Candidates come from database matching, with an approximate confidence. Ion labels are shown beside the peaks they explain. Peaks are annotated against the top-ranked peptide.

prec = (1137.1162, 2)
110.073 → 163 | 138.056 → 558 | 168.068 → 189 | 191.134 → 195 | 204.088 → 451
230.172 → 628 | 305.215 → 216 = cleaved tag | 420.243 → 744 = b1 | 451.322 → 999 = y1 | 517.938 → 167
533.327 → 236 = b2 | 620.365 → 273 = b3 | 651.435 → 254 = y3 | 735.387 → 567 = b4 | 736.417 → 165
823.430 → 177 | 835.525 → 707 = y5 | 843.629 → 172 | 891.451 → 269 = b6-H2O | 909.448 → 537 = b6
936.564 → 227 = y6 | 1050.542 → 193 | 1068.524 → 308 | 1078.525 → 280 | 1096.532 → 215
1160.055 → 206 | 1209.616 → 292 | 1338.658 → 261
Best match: [TMTpro]-DLSDSSWIETPSSIK[TMTpro]
P(correct): 99%
Lower-ranked matches: nothing close
Formula: C88[13C]14H163N19[15N]4O34
Monoisotopic mass: 2272.2084 Da
Error: +4.2 ppm
Share of listed intensity explained: 52%
Backbone bonds with an ion: 9 of 14
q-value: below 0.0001
From protein: T-box brain protein 1 (Tbr1, Q64336)
Location: 607-621
Organism: Mus musculus
Neutral mass: 2272.218 Da

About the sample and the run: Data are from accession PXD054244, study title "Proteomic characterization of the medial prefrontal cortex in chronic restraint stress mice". Sample: Mus musculus. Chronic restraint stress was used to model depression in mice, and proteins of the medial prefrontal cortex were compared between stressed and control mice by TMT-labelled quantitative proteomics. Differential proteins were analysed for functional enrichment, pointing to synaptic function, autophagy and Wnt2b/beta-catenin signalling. Conditions of this sample: material: medial prefrontal cortex. The protease here was trypsin. The mass spectrometer used for acquisition was Orbitrap Fusion Lumos.